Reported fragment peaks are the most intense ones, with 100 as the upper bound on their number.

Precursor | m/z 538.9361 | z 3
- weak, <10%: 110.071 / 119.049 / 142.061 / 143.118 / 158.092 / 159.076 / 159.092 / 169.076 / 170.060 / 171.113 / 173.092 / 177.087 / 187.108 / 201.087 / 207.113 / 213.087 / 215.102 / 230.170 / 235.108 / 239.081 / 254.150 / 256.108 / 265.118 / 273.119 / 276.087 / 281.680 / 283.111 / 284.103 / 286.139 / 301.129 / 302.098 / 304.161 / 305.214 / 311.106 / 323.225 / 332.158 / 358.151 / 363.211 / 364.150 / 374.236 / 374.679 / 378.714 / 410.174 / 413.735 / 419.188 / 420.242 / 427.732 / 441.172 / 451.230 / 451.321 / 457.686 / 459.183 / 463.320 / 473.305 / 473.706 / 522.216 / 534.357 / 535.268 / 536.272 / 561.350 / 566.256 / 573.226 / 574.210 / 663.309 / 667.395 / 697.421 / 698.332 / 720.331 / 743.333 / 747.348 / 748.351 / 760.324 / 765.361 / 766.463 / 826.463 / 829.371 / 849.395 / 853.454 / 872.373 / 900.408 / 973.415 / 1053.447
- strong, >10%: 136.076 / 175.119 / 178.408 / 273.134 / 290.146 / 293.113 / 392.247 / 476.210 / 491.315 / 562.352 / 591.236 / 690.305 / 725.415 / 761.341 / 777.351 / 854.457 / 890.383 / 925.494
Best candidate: [TMTpro]-SVAYEAVDGEDR
Confidence in the match: 99%
Molecular formula: C62[13C]7H108N16[15N]2O26
Calculated monoisotopic mass: 1613.7858 Da
Explained intensity: 71%
Bond coverage: 11 of 11
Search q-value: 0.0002
Protein match: Receptor-type tyrosine-protein phosphatase F (PTPRF, P10586)
Location: 643-654
Organism: Homo sapiens
Observed mass: 1613.786 Da
Cleavage: one end was not made by the enzyme
Residues the ladder does not order: none
Fragment assignments:
175.119	y1+
290.146	y2+
419.188	y3+
476.210	y4+
591.236	y5+
690.305	y6+
761.341	y7+
890.383	y8+
1053.447	y9+
392.247	b1+
491.315	b2+
562.352	b3+
725.415	b4+
854.457	b5+
925.494	b6+
158.092	y1-NH3+
273.119	y2-NH3+
459.183	y4-NH3+
573.226	y5-H2O+
574.210	y5-NH3+
743.333	y7-H2O+
872.373	y8-H2O+
473.305	b2-H2O+
463.320	a2+
534.357	a3+
697.421	a4+
826.463	a5+
143.118	VA-CO internal
171.113	VA internal
173.092	EA-CO internal
187.108	VD-CO internal
201.087	EA internal
207.113	AY-CO internal
215.102	VD internal
235.108	AY internal
265.118	YE-CO internal
286.139	AVD internal
293.113	YE internal
302.098	DGE internal
364.150	AYE internal
136.076	immonium Y
305.214	whole tag

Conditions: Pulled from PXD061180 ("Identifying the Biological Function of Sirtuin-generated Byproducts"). The sample was sourced from Homo sapiens. Recorded for this sample: strain: HCT116; material: cell lysate; extract: soluble fraction after 48-58 °C heat gradient; multiplexed treatments: water control, O-acetyl-ADP-ribose, ADP-ribose, nicotinamide, NAD, AMP (1 mM each). Proteins were cut into peptides with trypsin. Measured on Orbitrap Fusion Lumos (HCD).